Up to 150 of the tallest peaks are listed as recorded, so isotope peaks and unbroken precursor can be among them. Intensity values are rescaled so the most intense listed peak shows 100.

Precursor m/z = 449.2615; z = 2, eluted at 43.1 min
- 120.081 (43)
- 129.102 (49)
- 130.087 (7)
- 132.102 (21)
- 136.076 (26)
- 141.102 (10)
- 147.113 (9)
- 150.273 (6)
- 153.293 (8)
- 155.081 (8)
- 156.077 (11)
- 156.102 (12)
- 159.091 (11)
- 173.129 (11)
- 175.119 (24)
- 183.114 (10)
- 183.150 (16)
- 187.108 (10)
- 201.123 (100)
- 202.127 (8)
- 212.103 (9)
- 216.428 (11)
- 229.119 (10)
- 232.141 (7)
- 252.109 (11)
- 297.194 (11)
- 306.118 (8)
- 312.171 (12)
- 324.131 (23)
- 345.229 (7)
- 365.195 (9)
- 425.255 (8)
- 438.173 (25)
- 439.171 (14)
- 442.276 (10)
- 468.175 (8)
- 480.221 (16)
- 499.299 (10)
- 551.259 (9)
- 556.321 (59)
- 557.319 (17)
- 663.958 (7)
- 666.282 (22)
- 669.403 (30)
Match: DIIGGPIGR (secure)
PTMs: none
Chemical formula: C39H68N12O12
Theoretical neutral mass: 896.5080 Da
Explained intensity: 38%
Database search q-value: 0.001
Source protein: Thiol methyltransferase, putative (NFIA_102790, A1CVZ2)
Protein positions: 58-66
Neutral mass: 896.508 Da
Order taken from the database: D1-I2
Peak identities: 175.119: y1; 201.123: a2; 202.127: a2 isotope; 212.103: GGP internal; 229.119: b2; 232.141: y2; 345.229: y3; 425.255: y4-NH3; 442.276: y4; 499.299: y5; 556.321: y6; 669.403: y7

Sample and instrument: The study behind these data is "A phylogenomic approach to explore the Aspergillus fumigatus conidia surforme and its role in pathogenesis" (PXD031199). The digest was prepared with trypsin. The data come from Q Exactive HF.